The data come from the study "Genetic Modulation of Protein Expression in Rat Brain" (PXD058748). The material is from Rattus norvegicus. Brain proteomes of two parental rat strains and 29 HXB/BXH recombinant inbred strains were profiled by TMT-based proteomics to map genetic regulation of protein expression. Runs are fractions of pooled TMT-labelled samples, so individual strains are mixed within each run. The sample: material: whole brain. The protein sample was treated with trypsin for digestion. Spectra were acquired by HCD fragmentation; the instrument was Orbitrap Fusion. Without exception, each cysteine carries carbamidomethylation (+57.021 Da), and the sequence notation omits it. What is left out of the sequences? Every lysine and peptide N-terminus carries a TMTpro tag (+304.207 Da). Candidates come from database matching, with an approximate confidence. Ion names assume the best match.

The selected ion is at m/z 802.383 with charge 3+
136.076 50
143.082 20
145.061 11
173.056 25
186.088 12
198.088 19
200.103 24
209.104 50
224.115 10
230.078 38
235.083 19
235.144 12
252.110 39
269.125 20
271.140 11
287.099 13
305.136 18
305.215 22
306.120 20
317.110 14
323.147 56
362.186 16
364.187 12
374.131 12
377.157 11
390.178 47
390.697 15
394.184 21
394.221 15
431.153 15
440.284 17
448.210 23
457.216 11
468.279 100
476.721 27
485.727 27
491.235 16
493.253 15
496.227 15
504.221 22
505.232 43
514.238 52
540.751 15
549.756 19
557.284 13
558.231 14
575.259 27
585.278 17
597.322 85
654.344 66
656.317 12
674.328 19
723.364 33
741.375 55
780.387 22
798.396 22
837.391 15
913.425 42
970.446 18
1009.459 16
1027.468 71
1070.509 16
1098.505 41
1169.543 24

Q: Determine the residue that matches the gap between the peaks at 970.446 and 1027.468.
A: The gap is 57.022, which matches glycine (G), residue mass 57.021.

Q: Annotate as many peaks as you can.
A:
y(3)	390.178
y(4)	504.221
y(5)	575.259
y(6)	674.328
y(7)	837.391
b(1)	468.279
b(2)	597.322
b(3)	654.344
b(4)	741.375
b(5)	798.396
b(6)	913.425
b(7)	970.446
b(8)	1027.468
b(9)	1098.505
b(10)	1169.543
y(5)-NH3	558.231
b(4)-H2O	723.364
b(5)-H2O	780.387
b(8)-H2O	1009.459
a(1)	440.284
a(9)	1070.509
internal AA	143.082
internal GS	145.061
internal GD	173.056
internal AN	186.088
internal AQ	200.103
internal HA	209.104
internal NH-CO	224.115
internal GDG	230.078
internal NH	252.110
internal AAQ	271.140
internal GDGG	287.099
internal GSGD	317.110
internal ANH	323.147
internal SLY	364.187
internal ANHA	394.184
immonium Y	136.076
cleaved tag	305.215

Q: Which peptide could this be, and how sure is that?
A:
  YEGSGDGGAAAQSLYVANHAY - 99%

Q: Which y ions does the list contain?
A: y3, y4, y5, y6 and y7.